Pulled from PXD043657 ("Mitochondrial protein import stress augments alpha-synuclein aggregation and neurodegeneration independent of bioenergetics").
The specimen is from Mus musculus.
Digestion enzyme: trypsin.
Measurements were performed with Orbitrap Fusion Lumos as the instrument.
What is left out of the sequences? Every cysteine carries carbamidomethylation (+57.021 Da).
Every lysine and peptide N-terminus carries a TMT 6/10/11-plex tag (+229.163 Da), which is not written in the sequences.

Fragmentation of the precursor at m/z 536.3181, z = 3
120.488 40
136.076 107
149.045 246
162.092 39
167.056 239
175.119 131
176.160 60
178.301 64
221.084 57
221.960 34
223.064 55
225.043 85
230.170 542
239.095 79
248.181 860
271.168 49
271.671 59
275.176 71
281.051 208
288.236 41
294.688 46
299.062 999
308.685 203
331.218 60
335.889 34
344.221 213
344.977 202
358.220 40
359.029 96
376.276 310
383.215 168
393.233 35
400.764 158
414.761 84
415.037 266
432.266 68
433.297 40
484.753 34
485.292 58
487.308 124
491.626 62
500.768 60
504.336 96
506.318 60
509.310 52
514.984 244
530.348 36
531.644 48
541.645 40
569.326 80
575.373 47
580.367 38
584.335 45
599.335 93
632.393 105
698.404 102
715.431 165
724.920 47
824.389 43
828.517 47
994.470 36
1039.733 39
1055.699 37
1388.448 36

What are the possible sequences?
1. RTEVLM[Oxidation]GAQK (confident, 98%)

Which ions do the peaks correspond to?
376.276 → y1
504.336 → y2
575.373 → y3
632.393 → y4
308.685 → b3 2+
715.431 → b4
358.220 → b4 2+
828.517 → b5
414.761 → b5 2+
487.308 → y2-NH3
599.335 → b3-NH3
698.404 → b4-NH3
514.984 → prec-CH4SO 3+
230.170 → cleaved tag

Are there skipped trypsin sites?
1 found, after R1.

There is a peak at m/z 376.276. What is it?
m/z 376.276 represents y1, namely the last residue (K), charge 1+.

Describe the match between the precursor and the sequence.
The calculated m/z is 536.3165, so the error is +2.9 ppm.

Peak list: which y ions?
y1, y2, y3 and y4.